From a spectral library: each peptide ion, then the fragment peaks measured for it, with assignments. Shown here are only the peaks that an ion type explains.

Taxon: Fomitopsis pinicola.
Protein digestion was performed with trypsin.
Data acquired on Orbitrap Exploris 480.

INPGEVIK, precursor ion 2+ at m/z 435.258
129.103 [0.238] "y1-H2O+"; 130.087 [0.128] "y1-NH3+"
147.112 [0.220] "y1+"; 200.139 [0.167] "a2+"
211.108 [0.173] "b2-NH3+"; 228.136 [0.305] "b2+"
242.188 [0.076] "y2-H2O+"; 260.197 [0.120] "y2+"
284.123 [0.300] "internal-PGE"; 286.141 [0.077] "internal-GEV"
321.695 [0.330] "y6++"; 359.267 [0.097] "y3+"
383.192 [0.555] "internal-PGEV"; 496.277 [0.170] "internal-PGEVI"
545.326 [0.126] "y5+"; 642.382 [1.000] "y6+"
756.416 [0.114] "y7+"
Confidence: confident

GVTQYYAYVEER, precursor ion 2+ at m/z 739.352
129.102 [0.769] "a2+"; 136.076 [0.567] "imm Y"
157.097 [0.397] "b2+"; 175.118 [0.403] "y1+"
532.275 [0.304] "y4+"; 695.331 [0.502] "y5+"
766.373 [0.508] "y6+"; 929.442 [0.978] "y7+"
1092.498 [1.000] "y8+"
Confidence: confident

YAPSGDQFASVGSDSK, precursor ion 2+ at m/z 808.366
129.102 [0.160] "y1-H2O+"; 136.076 [0.357] "imm Y"
157.099 [0.181] "internal-VG"; 185.092 [0.212] "internal-PS"
207.113 [0.474] "a2+"; 234.146 [0.327] "y2+"
235.109 [0.217] "b2+"; 357.142 [0.323] "internal-PSGD"
493.221 [0.317] "y5+"; 592.297 [0.148] "y6+"
679.329 [0.320] "y7+"; 691.318 [1.000] "y14++"
750.364 [0.479] "y8+"; 897.436 [0.377] "y9+"
1197.549 [0.256] "y12+"; 1284.569 [0.429] "y13+"
1381.632 [0.196] "y14+"; 1382.608 [0.266] "b14+"
Confidence: confident